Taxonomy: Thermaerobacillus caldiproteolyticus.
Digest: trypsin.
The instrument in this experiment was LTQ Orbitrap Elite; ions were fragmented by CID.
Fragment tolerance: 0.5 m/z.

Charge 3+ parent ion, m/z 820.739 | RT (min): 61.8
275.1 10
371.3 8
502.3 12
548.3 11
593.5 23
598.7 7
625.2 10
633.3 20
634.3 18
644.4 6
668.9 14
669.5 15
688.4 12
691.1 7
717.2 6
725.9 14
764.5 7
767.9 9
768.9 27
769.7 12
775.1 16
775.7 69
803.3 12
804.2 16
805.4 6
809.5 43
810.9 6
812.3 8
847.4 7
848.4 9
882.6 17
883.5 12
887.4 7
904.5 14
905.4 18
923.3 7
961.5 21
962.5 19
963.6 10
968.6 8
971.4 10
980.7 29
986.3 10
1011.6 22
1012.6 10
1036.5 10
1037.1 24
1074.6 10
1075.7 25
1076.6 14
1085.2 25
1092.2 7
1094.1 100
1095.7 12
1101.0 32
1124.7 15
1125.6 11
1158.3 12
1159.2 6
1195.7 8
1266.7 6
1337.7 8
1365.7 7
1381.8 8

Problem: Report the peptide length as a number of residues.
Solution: It has 22 residues.

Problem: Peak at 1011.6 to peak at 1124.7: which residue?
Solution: Subtraction gives 113.1, which matches the residue mass of leucine or isoleucine (L/I) (113.1).

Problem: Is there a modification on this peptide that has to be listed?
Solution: None.

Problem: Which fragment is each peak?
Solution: b2 275.1 | y3-H2O or b3-H2O 371.3 | y4 502.3 | y11^2 598.7 | b11^2 633.3 | b12^2 668.9 | y6 688.4 | y13^2 691.1 | b15-H2O^2 809.5 | y8 882.6 | b16^2 887.4 | y17^2 904.5 | y18^2 986.3 | y9 1011.6 | y9 M+1 1012.6 | b19^2 or y19^2 1036.5 | b20^2 1101.0 | y10 1124.7 | y10 M+1 1125.6 | y11 1195.7 | y12 1266.7

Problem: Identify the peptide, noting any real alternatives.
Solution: HHNTYVTNLNAALEGHADLQNK, confident

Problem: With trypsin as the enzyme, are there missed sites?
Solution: Missed cleavages: none.